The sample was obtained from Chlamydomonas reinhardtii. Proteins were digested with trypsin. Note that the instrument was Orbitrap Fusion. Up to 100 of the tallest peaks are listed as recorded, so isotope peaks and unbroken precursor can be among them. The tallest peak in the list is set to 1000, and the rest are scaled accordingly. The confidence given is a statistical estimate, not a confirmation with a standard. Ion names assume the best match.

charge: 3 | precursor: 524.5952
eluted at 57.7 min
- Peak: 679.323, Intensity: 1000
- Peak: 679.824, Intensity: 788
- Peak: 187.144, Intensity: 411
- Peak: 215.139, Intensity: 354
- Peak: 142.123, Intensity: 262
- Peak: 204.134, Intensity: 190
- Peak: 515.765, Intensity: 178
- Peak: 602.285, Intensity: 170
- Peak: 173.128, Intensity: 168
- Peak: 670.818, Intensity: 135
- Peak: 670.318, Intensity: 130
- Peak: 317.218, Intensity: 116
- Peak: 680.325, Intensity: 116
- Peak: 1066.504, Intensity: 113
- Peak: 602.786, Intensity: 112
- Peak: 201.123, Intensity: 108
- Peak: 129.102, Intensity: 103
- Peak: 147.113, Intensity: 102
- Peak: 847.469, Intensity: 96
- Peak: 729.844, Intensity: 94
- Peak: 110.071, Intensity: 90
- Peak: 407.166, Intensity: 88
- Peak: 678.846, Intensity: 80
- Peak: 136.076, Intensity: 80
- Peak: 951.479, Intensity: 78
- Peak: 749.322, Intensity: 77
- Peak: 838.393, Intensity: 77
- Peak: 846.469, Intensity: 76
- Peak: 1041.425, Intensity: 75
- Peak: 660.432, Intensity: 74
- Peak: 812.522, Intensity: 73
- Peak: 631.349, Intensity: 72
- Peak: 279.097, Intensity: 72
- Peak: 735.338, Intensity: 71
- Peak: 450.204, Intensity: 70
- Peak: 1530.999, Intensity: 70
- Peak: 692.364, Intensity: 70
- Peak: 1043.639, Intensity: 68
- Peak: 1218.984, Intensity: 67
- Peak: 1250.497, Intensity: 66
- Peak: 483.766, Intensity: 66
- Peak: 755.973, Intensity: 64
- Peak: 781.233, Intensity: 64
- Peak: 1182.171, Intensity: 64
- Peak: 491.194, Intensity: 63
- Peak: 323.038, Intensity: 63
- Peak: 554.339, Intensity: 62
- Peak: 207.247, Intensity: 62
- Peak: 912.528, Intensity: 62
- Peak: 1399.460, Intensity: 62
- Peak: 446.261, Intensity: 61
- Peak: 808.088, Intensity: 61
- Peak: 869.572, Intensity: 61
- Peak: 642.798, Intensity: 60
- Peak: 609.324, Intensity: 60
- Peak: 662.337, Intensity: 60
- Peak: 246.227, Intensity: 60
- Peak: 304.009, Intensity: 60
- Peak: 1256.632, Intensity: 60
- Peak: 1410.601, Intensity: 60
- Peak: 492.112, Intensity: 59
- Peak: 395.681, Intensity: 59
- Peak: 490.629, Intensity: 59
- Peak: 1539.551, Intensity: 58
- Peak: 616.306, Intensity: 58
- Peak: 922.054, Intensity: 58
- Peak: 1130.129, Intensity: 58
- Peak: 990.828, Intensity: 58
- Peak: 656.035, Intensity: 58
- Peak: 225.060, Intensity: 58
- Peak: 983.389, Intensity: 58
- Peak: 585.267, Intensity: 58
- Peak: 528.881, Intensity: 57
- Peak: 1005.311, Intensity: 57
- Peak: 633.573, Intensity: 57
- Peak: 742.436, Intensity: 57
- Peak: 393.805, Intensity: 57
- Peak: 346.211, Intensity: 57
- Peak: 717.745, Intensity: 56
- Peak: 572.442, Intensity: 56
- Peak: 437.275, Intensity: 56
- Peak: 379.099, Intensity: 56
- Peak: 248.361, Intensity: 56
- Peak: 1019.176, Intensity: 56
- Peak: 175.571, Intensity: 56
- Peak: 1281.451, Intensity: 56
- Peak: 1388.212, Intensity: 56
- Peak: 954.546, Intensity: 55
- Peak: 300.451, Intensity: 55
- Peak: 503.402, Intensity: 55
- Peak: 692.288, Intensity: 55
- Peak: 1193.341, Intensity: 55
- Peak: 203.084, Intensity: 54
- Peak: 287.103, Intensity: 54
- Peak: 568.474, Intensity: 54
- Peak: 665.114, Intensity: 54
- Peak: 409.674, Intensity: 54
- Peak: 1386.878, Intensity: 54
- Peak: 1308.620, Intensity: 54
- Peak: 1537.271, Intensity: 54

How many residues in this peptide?
14 residues.

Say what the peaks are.
147.113 = y1 +K, 204.134 = y2 +G, 317.218 = y3 +I, 446.261 = y4 +E, 609.324 = y5 +Y, 838.393 = y7 +ND, 951.479 = y8 +I, 1066.504 = y9 +D, 602.285 = y10++ +H, 679.323 = y12++ +PG, 729.844 = y13++ +T, 215.139 = b2 +IT, 129.102 = y1-H2O, 670.318 = y12-H2O++, 187.144 = a2, 407.166 = internal-PGHD, 110.071 = imm H, 136.076 = imm Y, 602.786 = y10++ M+1, 670.818 = y12-H2O++ M+1, 679.824 = y12++ M+1, 680.325 = y12++ M+2

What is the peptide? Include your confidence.
ITPGHDINDYEIGK (prob. 99%)

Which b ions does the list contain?
b2.